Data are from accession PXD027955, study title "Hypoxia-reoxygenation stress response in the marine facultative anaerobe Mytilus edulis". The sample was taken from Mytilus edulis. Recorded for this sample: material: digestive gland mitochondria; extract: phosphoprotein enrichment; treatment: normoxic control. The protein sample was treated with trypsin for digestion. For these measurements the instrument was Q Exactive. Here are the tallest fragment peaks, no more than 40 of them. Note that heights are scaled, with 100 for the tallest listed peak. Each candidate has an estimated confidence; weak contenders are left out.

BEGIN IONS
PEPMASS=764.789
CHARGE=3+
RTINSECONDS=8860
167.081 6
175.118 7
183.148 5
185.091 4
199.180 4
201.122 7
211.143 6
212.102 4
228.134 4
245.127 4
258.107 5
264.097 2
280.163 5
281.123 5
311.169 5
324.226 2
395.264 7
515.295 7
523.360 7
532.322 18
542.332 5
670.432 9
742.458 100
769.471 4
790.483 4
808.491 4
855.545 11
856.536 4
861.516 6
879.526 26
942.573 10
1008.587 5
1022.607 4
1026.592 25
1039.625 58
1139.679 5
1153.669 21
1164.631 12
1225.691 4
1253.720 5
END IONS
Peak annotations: {"y6": 742.458, "y9": 1039.625, "b9": 879.526, "b10": 1026.592, "y10": 1153.669, "y4": 532.322, "y7": 855.545, "y8": 942.573, "y1": 175.118, "y4-17": 515.295, "internal PLLA": 395.264, "internal SI": 201.122, "internal PS-18": 167.081, "internal PL": 211.143, "b9-18": 861.516, "b3": 258.107, "b10-18": 1008.587, "internal PLLAF": 542.332, "b11": 1139.679, "internal PL-28": 183.148, "b12": 1253.720, "internal IN": 228.134, "internal PS": 185.091, "y9-17": 1022.607, "b8": 808.491, "internal NP": 212.102, "internal PF": 245.127, "b8-18": 790.483, "internal PLL": 324.226}
Candidate sequences:
1. EGAVKPLLAFINPSIPLPFLR: 99%
Calculated monoisotopic mass: 2291.3406 Da | Bond coverage: 11 of 20 | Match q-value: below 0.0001 | Observed mass: 2291.345 Da